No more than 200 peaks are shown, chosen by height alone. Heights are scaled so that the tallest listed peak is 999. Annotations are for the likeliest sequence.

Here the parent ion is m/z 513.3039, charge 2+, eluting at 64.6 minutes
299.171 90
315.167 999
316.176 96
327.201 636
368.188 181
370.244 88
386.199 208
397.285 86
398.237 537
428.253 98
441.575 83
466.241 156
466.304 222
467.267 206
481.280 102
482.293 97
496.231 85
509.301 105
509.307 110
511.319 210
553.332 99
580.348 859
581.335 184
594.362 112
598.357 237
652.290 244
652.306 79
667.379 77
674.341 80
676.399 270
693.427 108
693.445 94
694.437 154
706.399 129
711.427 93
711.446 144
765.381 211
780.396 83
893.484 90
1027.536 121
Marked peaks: 315.167 y3, 428.253 y4, 327.201 b3, 398.237 b4, 511.319 b5, 598.357 b6, 711.446 b7, 580.348 b6-H2O, 581.335 b6-NH3, 693.427 b7-H2O, 370.244 a4, 299.171 internal NAI
Peptide: IVNAISLPAQ [0.99]
Mods: none
Molecular formula: C46H80N12O14
Precursor mass error: +1.5 ppm
Matched intensity: 53%
From protein: Virion protein (A0A6M4B7P5)
Neutral mass: 1024.593 Da
Residues whose order the peaks leave open: I1-N3, P8-Q10

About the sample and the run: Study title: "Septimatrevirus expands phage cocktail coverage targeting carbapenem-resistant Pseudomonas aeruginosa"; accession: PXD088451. Protease for the digest: trypsin. Analysis was carried out on timsTOF HT.